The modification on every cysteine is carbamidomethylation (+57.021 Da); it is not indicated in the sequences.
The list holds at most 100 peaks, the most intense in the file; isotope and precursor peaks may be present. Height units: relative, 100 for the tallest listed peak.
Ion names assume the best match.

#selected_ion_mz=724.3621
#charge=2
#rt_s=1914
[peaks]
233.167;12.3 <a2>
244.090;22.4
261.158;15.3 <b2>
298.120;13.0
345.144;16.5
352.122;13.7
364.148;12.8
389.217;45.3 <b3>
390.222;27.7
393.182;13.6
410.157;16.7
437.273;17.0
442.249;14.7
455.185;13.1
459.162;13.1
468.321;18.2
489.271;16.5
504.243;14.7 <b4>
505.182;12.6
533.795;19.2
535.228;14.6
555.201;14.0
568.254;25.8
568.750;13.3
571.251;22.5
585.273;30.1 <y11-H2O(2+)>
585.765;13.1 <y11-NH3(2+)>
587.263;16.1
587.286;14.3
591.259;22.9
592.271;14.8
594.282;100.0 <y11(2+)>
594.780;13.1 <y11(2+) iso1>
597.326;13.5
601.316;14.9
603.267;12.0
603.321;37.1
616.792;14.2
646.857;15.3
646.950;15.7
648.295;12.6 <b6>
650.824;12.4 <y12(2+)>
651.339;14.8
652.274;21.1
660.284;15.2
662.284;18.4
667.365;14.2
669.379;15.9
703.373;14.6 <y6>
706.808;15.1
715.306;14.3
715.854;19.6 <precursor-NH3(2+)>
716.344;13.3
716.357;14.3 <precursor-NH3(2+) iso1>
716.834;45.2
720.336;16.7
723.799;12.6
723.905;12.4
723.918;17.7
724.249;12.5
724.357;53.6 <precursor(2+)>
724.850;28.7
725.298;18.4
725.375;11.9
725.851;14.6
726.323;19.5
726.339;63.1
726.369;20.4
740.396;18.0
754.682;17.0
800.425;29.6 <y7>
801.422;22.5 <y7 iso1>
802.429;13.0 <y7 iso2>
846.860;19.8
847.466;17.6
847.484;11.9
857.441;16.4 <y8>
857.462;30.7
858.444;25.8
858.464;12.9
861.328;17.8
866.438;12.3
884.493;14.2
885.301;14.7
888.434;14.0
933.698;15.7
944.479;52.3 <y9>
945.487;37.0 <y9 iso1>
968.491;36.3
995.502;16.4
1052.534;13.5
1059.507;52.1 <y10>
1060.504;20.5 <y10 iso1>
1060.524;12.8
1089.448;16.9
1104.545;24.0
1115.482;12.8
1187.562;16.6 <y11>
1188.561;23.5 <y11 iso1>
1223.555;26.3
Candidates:
1) FLQDSGPSQELAR (confident)
Formula: C62H98N18O22 | Theoretical neutral mass: 1446.7103 Da | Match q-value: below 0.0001 | Source protein: Unconventional myosin-XVB (MYO15B, Q96JP2) | Protein positions: 2749-2761 | Protein's organism: Homo sapiens | Observed mass: 1446.710 Da | Order taken from the database: S8-R13

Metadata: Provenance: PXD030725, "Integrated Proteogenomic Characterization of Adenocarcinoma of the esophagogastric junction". The sample material stems from Homo sapiens. Proteomic and phosphoproteomic profiling of esophagogastric junction adenocarcinoma tumors and paired normal adjacent tissues from patients. The design supports tumor versus normal adjacent tissue comparisons and comparison of proteomic subtypes among tumors. The sample: material: esophagogastric junction tissue. Digestion was done with trypsin. Analysis was carried out on autoflex.